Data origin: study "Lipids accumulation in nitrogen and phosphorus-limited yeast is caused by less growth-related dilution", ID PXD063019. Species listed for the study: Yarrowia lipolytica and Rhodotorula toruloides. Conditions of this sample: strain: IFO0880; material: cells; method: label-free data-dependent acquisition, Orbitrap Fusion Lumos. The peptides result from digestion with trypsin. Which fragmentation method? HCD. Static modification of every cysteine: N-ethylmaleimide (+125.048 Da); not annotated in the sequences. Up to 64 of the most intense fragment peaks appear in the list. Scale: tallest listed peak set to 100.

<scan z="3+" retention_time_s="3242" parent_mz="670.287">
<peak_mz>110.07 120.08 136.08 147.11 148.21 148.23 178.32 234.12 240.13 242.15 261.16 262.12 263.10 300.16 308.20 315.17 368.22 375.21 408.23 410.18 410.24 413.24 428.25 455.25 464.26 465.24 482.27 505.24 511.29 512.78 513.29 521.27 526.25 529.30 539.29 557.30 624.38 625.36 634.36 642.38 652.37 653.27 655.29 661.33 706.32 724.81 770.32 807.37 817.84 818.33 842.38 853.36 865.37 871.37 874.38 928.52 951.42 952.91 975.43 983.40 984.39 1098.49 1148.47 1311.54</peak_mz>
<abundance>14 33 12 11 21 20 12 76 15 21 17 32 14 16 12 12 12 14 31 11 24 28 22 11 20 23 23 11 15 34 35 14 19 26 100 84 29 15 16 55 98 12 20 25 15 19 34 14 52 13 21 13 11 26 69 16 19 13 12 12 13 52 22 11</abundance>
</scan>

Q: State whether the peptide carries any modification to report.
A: Yes - oxidation on M14.

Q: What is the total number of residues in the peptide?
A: The peptide has 16 residues.

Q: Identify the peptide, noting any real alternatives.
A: NFLGEHYNYTDEGM[Oxidation]FR
Conf.: 99%
Other candidates: none

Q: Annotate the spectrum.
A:
- 526.25: y4+
- 655.29: y5+
- 770.32: y6+
- 871.37: y7+
- 1148.47: y9+
- 1311.54: y10+
- 724.81: y11++
- 817.84: y13++
- 874.38: y14++
- 262.12: b2+
- 375.21: b3+
- 975.43: b8+
- 706.32: y6-CH4SO+
- 807.37: y7-CH4SO+
- 853.36: y7-H2O+
- 842.38: y14-CH4SO++
- 865.37: y14-H2O++
- 234.12: a2+
- 300.16: internal LGE
- 110.07: Imm-H
- 120.08: Imm-F
- 136.08: Imm-Y

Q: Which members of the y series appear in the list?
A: y4, y5, y6, y7, y9, y10, y11, y13 and y14.

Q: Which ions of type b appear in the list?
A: b2, b3 and b8.